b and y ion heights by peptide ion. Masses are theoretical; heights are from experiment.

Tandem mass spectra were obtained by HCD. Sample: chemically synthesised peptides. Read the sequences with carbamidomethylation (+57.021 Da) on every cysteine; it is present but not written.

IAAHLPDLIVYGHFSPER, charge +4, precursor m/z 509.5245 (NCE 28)
(175.119; 8) y1
(185.128; 6) b2
(359.698; 10) b7++
(364.514; 1) y9+++
(386.690; 30) y6++
(393.224; 29) b4
(401.214; 10) y3
(415.201; 29) y7++
(416.240; 1) b8++
(488.246; 23) y4
(496.733; 63) y8++
(506.309; 30) b5
(510.596; 10) y13+++
(546.267; 100) y9++
(593.977; 15) y15+++
(602.809; 29) y10++
(617.656; 12) y16+++
(635.315; 38) y5
(641.336; 39) y17+++
(659.351; 14) y11++
(716.865; 5) y12++
(718.388; 40) b7
(765.391; 41) y13++
(772.374; 7) y6
(821.933; 12) y14++
(829.395; 24) y7
(831.472; 54) b8
(944.556; 10) b9
(992.458; 19) y8
(1091.527; 7) y9

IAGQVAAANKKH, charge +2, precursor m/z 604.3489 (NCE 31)
(156.077; 100) y1
(185.128; 29) b2
(242.150; 7) b3
(284.172; 8) y2
(370.208; 35) b4
(412.267; 6) y3
(419.748; 7) y8++
(469.277; 14) b5
(483.778; 6) y9++
(512.288; 58) y10++
(526.310; 10) y4
(526.814; 2) b11++
(540.314; 6) b6
(547.807; 46) y11++
(597.347; 20) y5
(611.351; 4) b7
(668.384; 34) y6
(682.388; 2) b8
(739.421; 80) y7
(796.431; 3) b9
(838.489; 43) y8
(924.526; 4) b10
(966.548; 2) y9
(1023.569; 20) y10
(1052.621; 40) b11
(1094.607; 5) y11

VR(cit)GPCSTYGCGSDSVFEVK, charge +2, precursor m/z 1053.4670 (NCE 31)
(147.113; 20) y1
(246.181; 34) y2
(257.161; 31) b2
(314.182; 6) b3
(375.224; 18) y3
(522.292; 45) y4
(621.361; 7) y5
(708.393; 26) y6
(823.420; 6) y7
(896.879; 51) y16++
(910.452; 11) y8
(925.390; 76) y17++
(967.473; 39) y9
(1127.504; 25) y10
(1184.525; 100) y11
(1347.589; 52) y12
(1448.636; 28) y13
(1535.668; 26) y14
(1792.752; 5) y16
(1849.773; 15) y17

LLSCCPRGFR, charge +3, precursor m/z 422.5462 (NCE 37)
(175.119; 39) y1
(227.175; 5) b2
(316.685; 15) y5++
(322.187; 2) y2
(379.209; 16) y3
(396.700; 9) y6++
(476.716; 12) y7++
(520.232; 100) y8++
(576.774; 37) y9++
(632.363; 3) y5
(792.393; 2) y6
(952.424; 1) y7

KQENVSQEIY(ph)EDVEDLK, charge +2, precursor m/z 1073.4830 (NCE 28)
(147.113; 26) y1
(257.161; 9) b2
(260.197; 100) y2
(375.224; 34) y3
(386.203; 14) b3
(504.266; 29) y4
(599.315; 60) b5
(603.335; 48) y5
(686.347; 12) b6
(718.362; 13) y6
(814.405; 25) b7
(943.448; 24) b8
(1000.430; 11) b16++
(1090.434; 37) y8
(1203.518; 14) y9
(1299.562; 8) b10
(1332.561; 10) y10
(1428.604; 8) b11
(1543.631; 23) b12
(1547.651; 57) y12
(1642.700; 10) b13
(1886.769; 26) b15

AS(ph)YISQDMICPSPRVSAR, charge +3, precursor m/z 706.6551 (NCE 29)
(175.119; 2) y1
(435.251; 5) y8++
(515.267; 8) y9++
(571.809; 7) y10++
(637.329; 15) y11++
(694.842; 29) y12++
(758.872; 19) y13++
(802.388; 100) y14++
(858.930; 19) y15++
(940.461; 2) y16++

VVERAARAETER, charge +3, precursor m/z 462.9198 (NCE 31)
(175.119; 81) y1
(199.144; 26) b2
(304.162; 4) y2
(381.199; 4) y6++
(391.735; 34) b7++
(405.209; 23) y3
(416.717; 6) y7++
(427.254; 4) b8++
(452.236; 30) y8++
(484.288; 4) b4
(491.775; 26) b9++
(530.286; 2) y9++
(534.252; 9) y4
(542.299; 19) b10++
(555.325; 2) b5
(594.808; 11) y10++
(605.289; 30) y5
(606.820; 100) b11++
(644.342; 4) y11++

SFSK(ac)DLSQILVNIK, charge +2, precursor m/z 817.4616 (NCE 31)
(147.113; 23) y1
(235.108; 43) b2
(260.197; 24) y2
(322.140; 9) b3
(374.240; 100) y3
(473.308; 69) y4
(492.245; 3) b4
(524.769; 1) b9++
(581.311; 2) b10++
(586.392; 64) y5
(607.272; 23) b5
(656.895; 6) y11++
(699.476; 32) y6
(720.356; 7) b6
(807.388; 3) b7
(827.535; 25) y7
(914.567; 96) y8
(935.447; 6) b8
(1027.651; 50) y9
(1048.531; 9) b9
(1142.678; 88) y10
(1161.615; 3) b10
(1312.783; 15) y11
(1399.816; 23) y12

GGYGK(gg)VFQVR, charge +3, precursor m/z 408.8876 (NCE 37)
(115.050; 15) b2
(175.119; 35) y1
(274.187; 28) y2
(275.161; 1) y4++
(278.114; 5) b3
(335.135; 4) b4
(402.246; 58) y3
(445.764; 1) y6++
(474.275; 1) y7++
(549.314; 100) y4
(577.273; 7) b5
(648.383; 62) y5
(676.341; 2) b6
(890.521; 3) y6
(947.542; 3) y7